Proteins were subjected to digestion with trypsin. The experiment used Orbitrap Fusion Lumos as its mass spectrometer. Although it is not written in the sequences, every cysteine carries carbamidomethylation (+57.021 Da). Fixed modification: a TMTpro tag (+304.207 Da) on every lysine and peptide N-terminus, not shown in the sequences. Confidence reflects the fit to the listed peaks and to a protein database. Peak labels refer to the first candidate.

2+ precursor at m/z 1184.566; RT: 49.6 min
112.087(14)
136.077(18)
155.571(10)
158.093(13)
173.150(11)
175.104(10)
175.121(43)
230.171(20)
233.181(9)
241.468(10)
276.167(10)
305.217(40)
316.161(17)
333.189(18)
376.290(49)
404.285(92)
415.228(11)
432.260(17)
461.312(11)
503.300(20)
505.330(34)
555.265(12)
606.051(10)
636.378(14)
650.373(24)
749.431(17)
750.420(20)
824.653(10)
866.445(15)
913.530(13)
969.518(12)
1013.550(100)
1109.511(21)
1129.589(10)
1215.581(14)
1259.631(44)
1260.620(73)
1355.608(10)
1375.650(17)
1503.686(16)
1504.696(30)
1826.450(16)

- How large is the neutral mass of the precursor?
  2367.117 Da, which is the difference m/z − 1.00728 multiplied by 2.

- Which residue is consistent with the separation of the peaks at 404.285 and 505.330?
  The spacing of 101.045 matches threonine (T), whose residue mass is 101.048.

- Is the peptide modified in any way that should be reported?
  No modifications to list.

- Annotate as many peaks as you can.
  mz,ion
175.121,y(1) +R
276.167,y(2) +T
333.189,y(3) +G
432.260,y(4) +V
503.300,y(5) +A
650.373,y(6) +F
749.431,y(7) +V
1013.550,y(9) +TY
1259.631,y(11) +MD
1503.686,y(13) +ED
404.285,b(1) +V
505.330,b(2) +T
636.378,b(3) +M
750.420,b(4) +N
1109.511,b(7) +DED
1355.608,b(9) +MD
158.093,y(1)-NH3
316.161,y(3)-NH3
415.228,y(4)-NH3
376.290,a(1)
112.087,immonium R-NH3
136.077,immonium Y
305.217,whole tag

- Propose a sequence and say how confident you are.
  VTMNDEDMDTYVFAVGTR
Certainty: 99%

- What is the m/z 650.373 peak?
  The ion at m/z 650.373 is y(6), corresponding to the last 6 residues (FAVGTR), charge 1+.

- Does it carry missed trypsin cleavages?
  No missed sites.

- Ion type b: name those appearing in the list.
  b1, b2, b3, b4, b7 and b9.